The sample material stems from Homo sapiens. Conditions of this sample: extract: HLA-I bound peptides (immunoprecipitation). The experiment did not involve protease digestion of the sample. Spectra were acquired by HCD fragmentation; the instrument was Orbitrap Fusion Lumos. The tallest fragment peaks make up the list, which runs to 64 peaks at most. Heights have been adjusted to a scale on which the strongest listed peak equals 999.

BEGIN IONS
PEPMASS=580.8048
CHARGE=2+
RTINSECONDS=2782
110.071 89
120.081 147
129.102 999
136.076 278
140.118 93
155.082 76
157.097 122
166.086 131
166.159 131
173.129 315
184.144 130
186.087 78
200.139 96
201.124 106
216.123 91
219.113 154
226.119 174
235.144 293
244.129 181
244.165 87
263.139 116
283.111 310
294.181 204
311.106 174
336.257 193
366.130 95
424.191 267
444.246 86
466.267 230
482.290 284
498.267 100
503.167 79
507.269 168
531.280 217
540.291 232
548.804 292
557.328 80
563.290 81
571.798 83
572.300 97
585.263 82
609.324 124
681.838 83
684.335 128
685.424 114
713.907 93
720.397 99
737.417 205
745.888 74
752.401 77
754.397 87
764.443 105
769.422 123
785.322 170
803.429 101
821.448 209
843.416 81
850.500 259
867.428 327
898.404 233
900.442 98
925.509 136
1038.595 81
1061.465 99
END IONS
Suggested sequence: M[+15.9949]YLKTVDKF [0.99]
Elemental formula: C54H85N11O15S | Precursor error: +0.3 ppm | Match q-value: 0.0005 | Protein match: Trafficking protein particle complex subunit 2 (TRAPPC2, P0DI81) | Residues: 59-67 | Taxon: Homo sapiens | Precursor neutral mass: 1159.595 Da
Interpreted peaks: 120.081 is F immonium; 136.076 is Y immonium; 166.086 is y1; 283.111 is a2; 294.181 is y2; 311.106 is b2; 424.191 is b3; 444.246 is internal KTVD; 498.267 is b8^2; 548.804 is prec-CH4SO^2; 571.798 is prec-H2O^2; 572.300 is prec-H2O^2 iso1; 609.324 is y5; 720.397 is y6-NH3; 737.417 is y6; 752.401 is b6; 803.429 is b7-CH4SO; 850.500 is y7; 867.428 is b7